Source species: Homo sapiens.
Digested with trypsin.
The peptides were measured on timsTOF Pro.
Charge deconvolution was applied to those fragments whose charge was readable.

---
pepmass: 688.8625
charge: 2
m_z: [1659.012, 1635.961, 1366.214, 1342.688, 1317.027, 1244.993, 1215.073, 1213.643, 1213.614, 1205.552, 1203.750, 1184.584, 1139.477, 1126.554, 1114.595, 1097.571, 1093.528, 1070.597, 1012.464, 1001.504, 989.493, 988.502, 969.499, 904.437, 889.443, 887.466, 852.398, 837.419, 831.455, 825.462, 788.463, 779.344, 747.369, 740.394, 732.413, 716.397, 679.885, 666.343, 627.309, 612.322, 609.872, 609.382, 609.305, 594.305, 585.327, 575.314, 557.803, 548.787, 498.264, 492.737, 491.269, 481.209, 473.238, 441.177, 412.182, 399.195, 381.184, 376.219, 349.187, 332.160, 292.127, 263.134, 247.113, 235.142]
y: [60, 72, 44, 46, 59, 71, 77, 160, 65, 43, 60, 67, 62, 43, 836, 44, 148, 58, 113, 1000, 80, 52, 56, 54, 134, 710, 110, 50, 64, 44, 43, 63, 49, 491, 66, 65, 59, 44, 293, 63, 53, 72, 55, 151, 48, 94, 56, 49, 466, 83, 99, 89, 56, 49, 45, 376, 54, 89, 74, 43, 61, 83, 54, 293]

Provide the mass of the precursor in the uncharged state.
M = (m/z − 1.00728) × 2 = 1375.710 Da.

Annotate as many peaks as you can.
235.142 [a2], 263.134 [b2], 376.219 [b3], 381.184 [y3-H2O], 399.195 [y3], 473.238 [b4-NH3], 492.737 [y8-NH3++], 498.264 [y4], 548.787 [y9-H2O++], 557.803 [y9++], 609.305 [y5-H2O], 627.309 [y5], 732.413 [b6-H2O], 740.394 [y6], 887.466 [y7], 1001.504 [y8], 1097.571 [b9-H2O], 1114.595 [y9], 1213.643 [y10]

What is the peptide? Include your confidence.
YVLNFLEVHDK - 99%

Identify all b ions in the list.
b2 and b3.

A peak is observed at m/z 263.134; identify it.
Ion: b2. m/z: 263.134. Corresponds to the first 2 residues (YV), charge 1+.